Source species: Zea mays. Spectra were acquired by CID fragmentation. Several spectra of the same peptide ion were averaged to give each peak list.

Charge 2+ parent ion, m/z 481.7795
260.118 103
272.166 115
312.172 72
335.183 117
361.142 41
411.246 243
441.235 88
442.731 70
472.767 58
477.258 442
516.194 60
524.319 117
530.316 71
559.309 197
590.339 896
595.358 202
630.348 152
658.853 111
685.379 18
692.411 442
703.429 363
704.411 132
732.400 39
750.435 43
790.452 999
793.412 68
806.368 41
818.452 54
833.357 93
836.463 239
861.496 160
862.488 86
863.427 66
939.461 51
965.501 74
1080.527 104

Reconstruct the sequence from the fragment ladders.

The precursor at m/z 481.7795, charge 2+, has a neutral mass of 961.544 Da.

y fragments, read from the C-terminus, starting with one water and one proton (19.018):
y(n) 335.183: +316.165 = residues not identified by this step
y(n) 477.258: +142.075 = a mass that would fit A + A
y(n) 590.339: +113.081 = L/I
y(n) 703.429: +113.090 = L/I
y(n) 790.452: +87.023 = S
y(n) 861.496: +71.044 = A
Step from the final y ion to the whole peptide (MH+): 101.06 = T

Together the steps give TASLL<142.075><316.165>, with each open stretch written as its mass. Each L may be isoleucine.

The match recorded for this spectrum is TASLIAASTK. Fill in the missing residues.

142.075 = AA (calculated 142.074)
316.165 = STK (calculated 316.175)
Calculated mass 961.544 Da; observed 961.544 Da.

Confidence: almost certain, 99%
What each peak is: 335.183 -> y3; 477.258 -> y5; 590.339 -> y6; 703.429 -> y7; 790.452 -> y8; 861.496 -> y9; 260.118 -> b3; 472.767 -> precursor-H2O(2+); 862.488 -> y9 M+1